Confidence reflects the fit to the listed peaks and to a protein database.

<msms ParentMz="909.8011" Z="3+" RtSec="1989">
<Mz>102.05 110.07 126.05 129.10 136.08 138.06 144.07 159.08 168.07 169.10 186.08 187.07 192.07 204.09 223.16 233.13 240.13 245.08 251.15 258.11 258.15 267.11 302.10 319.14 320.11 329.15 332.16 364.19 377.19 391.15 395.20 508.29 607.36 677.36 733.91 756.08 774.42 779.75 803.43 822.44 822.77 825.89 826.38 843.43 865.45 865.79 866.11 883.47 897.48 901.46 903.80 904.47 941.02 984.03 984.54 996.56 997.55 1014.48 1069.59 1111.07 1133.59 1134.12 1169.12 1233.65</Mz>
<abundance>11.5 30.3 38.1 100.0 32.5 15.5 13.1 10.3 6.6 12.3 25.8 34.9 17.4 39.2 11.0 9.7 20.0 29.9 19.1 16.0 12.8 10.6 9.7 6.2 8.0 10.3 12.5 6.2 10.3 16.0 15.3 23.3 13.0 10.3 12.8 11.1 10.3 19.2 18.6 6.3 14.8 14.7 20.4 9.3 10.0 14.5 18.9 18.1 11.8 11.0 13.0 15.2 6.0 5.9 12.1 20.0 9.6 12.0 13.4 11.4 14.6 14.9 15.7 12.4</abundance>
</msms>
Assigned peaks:
102.05  Imm-E
110.07  Imm-H
240.13  b2-H2O
245.08  y2-H2O
258.11  AGE internal
258.15  b2
302.10  y3-H2O
320.11  y3
329.15  EAAG internal
377.19  b3-H2O
391.15  y4
395.20  b3
508.29  b4
607.36  b5
677.36  b11^2+
733.91  b12^2+
865.45  b7-H2O
883.47  b7
903.80  precursor-H2O^3+
984.03  b16^2+
996.56  b8
1133.59  b19^2+
1169.12  b20^2+
Call: KEHIVEFLKNDIKKEDGLEAAGED
Reliability: 99%
PTMs: none
Share of listed intensity explained: 33%
Precursor neutral mass: 2726.381 Da
Residues whose order the peaks leave open: K1-E2, E6-F7, K9-D11, K13-D16, G17-E19, G22-D24

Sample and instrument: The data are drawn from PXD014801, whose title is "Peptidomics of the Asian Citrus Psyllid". Source species: Diaphorina citri. Note that the peptides were measured with no protease digestion. Instrument for these spectra: Orbitrap Fusion Lumos.